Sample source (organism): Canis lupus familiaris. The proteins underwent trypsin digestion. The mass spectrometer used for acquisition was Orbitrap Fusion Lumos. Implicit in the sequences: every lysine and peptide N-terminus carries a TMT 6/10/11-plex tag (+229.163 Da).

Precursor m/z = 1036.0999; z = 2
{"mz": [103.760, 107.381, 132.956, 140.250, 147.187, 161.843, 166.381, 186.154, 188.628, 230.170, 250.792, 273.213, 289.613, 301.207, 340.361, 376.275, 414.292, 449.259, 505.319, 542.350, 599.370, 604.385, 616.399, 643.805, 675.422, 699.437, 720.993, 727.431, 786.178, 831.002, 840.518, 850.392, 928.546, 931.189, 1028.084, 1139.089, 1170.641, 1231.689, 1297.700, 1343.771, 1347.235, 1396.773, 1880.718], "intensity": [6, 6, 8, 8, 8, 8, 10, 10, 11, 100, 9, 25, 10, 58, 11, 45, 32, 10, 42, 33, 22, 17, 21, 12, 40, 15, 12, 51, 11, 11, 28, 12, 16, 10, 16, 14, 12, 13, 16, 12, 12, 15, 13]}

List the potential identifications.
ALQGQISNQQVAVEK
Confidence: 99%

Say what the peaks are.
230.170 is tag ion; 273.213 is a1; 301.207 is b1; 376.275 is y1; 414.292 is b2; 505.319 is y2; 542.350 is b3; 599.370 is b4; 604.385 is y3; 675.422 is y4; 699.437 is a5; 727.431 is b5; 840.518 is b6; 1231.689 is y9; 1297.700 is b10; 1396.773 is b11

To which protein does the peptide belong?
Dystonin (DST, A0A8C0N4J9), residues 4276 to 4290.

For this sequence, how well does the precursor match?
From the calculated m/z, 1036.0992, an error of +0.7 ppm follows.

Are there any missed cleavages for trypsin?
No, none.